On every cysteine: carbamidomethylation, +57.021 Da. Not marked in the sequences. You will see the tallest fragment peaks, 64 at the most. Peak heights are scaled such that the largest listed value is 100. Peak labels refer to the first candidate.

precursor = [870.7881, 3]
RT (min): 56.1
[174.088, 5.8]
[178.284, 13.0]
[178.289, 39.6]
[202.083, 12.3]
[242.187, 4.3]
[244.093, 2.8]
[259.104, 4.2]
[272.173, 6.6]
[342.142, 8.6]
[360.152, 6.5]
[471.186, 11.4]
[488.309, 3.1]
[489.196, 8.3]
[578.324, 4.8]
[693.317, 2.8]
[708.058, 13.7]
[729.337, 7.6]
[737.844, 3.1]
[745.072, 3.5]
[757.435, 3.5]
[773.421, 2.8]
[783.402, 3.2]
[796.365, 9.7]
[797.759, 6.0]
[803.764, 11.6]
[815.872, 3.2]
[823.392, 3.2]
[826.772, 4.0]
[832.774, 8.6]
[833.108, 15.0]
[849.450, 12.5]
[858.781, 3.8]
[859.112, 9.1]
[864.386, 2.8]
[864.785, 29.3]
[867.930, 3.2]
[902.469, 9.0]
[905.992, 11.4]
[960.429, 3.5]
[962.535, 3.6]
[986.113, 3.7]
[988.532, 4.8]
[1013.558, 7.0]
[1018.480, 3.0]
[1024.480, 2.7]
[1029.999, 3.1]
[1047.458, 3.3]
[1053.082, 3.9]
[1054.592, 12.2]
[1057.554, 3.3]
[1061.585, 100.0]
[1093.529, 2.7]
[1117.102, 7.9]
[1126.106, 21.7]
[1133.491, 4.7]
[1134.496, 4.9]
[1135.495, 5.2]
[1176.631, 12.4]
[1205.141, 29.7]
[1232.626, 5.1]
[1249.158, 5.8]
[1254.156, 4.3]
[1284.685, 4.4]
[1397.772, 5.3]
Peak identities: [(488.309, "y4+"), (1054.592, "y9+"), (578.324, "y10++ +T"), (1284.685, "y11+ +E"), (1397.772, "y12+ +L"), (849.450, "y14++ +HY"), (905.992, "y15++ +I"), (962.535, "y16++ +I"), (1061.585, "y18++ +PT"), (1126.106, "y19++ +E"), (1176.631, "y20++ +T"), (1205.141, "y21++ +G"), (803.764, "y21+++"), (832.774, "y22+++ +S"), (202.083, "b2+ +NS"), (259.104, "b3+ +G"), (360.152, "b4+ +T"), (489.196, "b5+ +E"), (1232.626, "b22++"), (1053.082, "y18-NH3++"), (1117.102, "y19-H2O++"), (342.142, "b4-H2O+"), (471.186, "b5-H2O+"), (174.088, "a2+"), (864.785, "precursor-H2O+++"), (833.108, "y22+++ isotope")]
Assignment: NSGTEPTIIHYLETPPTRDELVK
Conf.: 99%
Alternative assignments: none in contention
PTMs: none | Error: +3.4 ppm | Share of listed intensity explained: 62% | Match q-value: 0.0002 | Protein: Arsenate reductase (arsC, P0AB96) | Precursor neutral mass: 2609.342 Da | Order taken from the database: P6-T7, H10-Y11, P15-D19, E20-V22

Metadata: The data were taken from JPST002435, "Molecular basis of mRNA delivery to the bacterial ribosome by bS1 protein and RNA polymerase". Taxonomy: Escherichia coli. Sample details: fraction: peptide SEC fraction 8. Proteins were cut into peptides with trypsin. Fragmentation by HCD; spectra measured on Orbitrap Fusion Lumos.